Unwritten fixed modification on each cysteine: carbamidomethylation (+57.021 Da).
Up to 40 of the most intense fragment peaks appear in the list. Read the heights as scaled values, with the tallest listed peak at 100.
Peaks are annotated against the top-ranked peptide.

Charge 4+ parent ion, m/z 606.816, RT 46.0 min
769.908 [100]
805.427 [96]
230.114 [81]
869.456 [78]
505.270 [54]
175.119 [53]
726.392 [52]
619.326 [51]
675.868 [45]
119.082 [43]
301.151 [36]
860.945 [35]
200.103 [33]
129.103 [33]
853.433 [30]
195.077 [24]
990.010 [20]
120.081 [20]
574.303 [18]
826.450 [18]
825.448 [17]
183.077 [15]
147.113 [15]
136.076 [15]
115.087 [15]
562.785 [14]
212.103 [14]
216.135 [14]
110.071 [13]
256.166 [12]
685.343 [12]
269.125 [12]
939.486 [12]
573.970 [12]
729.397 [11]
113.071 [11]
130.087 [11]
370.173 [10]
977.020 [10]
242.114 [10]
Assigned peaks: y1 175.12, y5 685.34, y7 853.43, y8++ 505.27, y9++ 562.79, y10++ 619.33, y11++ 675.87, y12++ 726.39, y13++ 769.91, y14++ 805.43, y15++ 869.46, b2 230.11, b3 301.15, y15-NH3++ 860.95, b2-H2O 212.10, internal QA 200.10, imm H 110.07, imm F 120.08
Candidate sequences:
  TQAQ[Deamidated]TRQASTLIDRPAPHFER 75%
  TQAQTRQ[Deamidated]ASTLIDRPAPHFER 15%
  TQAQTRQASTLIDRPAPHFER at M+1 10%
From protein: Band 4.1-like protein 2 (EPB41L2, O43491)
Position in protein: 521-541
Taxon: Homo sapiens
Observed mass: 2423.235 Da

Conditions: Sample from Homo sapiens. Sample conditions: clinical group: histologically normal; time: adult; material: retina; extract: SDS-PAGE gel protein fractionation; method: gel fractionation, LTQ Orbitrap Elite; fraction: 09. For digestion, trypsin was used. Fragmented using HCD.